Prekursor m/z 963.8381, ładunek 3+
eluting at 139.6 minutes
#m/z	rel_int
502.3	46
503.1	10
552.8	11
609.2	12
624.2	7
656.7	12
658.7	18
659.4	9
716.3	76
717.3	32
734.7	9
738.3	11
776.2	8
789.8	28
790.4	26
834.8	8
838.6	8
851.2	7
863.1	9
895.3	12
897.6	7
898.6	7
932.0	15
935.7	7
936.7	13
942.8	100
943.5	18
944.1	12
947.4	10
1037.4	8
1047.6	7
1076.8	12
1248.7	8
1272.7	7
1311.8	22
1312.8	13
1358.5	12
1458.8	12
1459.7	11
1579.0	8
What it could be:
1) [+229.1629]-SDK[+229.1629]VDTLVDFPLTM[+15.9949]DLSAYER (99%)
Modifications: a TMT 6/10/11-plex tag on the N-terminus, a TMT 6/10/11-plex tag on K3 and oxidation on M14; Formula: C122[13C]8H207N27[15N]2O42S; Mass error: +1.4 ppm; Explained intensity: 49%; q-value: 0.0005; Protein match: ubiquitinyl hydrolase 1 (PAPYR_5347, A0ABQ8UNC9); Position in protein: 876-896; Measured neutral mass: 2888.492 Da; Residues the ladder does not order: S1-D5, L7-V8, T13-D15, L16-E20
What each peak is:
b5++: 502.3
b6++: 552.8
y11++: 656.7
b8++: 659.4
b9++: 716.3
y6: 738.3
b10++: 790.4
b11++: 838.6
b12++: 895.3
b13-H2O++: 936.7
y16++: 944.1
b15++: 1076.8
y11: 1311.8
y11 isotope: 1312.8
b20++: 1358.5
y12: 1458.8
y12 isotope: 1459.7
b10: 1579.0

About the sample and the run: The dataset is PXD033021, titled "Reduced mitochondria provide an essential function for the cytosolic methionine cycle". Sample: Paratrimastix pyriformis. Experimental condition: material: cells; tmt channels: differential centrifugation subcellular fractions (LOPIT). Enzyme: trypsin. Spectra were acquired by CID fragmentation; the instrument was Orbitrap Fusion. Expect fragment mass errors of up to 0.5 m/z.